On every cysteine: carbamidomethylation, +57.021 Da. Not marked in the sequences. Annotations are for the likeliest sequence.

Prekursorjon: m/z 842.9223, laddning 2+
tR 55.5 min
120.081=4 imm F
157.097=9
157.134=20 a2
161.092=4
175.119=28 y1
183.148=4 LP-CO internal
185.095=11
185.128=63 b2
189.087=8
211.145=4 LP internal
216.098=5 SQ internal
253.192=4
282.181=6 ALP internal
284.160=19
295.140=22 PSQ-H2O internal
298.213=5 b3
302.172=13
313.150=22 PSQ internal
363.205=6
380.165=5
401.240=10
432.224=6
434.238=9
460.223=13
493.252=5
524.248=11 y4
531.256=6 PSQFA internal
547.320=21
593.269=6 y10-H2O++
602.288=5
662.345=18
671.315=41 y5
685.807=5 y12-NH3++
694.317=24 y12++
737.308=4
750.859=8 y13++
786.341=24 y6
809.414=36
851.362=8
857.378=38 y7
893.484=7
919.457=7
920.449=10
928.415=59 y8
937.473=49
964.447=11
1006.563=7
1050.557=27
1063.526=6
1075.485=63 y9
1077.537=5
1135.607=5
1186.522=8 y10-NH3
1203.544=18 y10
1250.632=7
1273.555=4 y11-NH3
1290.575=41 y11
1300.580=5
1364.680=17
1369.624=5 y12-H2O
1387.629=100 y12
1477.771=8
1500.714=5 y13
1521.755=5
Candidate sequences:
  IALPSQFAADFSFDR [0.99]
Modifications: none; Calculated mass: 1683.8257 Da; Explained intensity: 63%; Bond coverage: 11 of 14; Protein: Basic 7S globulin-like (OLEA9_A000462, A0A8S0VLB5); Location: 186-200; Observed mass: 1683.830 Da; Residues whose order the peaks leave open: I1-A2, S12-D14
Further peaks fit a co-eluting peptide: TSIVIGGHQIEDNLLQFDLATSR (3+), giving 189.09 -> b2, 302.17 -> b3, 401.24 -> b4, 434.24 -> y4, 547.32 -> y5, 662.35 -> y6, 809.41 -> y7, 893.48 -> b9, 937.47 -> y8, 1006.56 -> b10, 1050.56 -> y9, 1135.61 -> b11, 1250.63 -> b12, 1364.68 -> b13, 1477.77 -> b14, 1521.76 -> y13

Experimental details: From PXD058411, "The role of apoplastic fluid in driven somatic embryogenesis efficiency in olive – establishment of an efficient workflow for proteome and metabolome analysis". organism=Olea europaea subsp. europaea. Sample details: strain: cultivar Galega vulgar, embryogenic line; material: conditioned culture medium (secretome). Protease for the digest: trypsin. Acquisition was done on Orbitrap Exploris 240.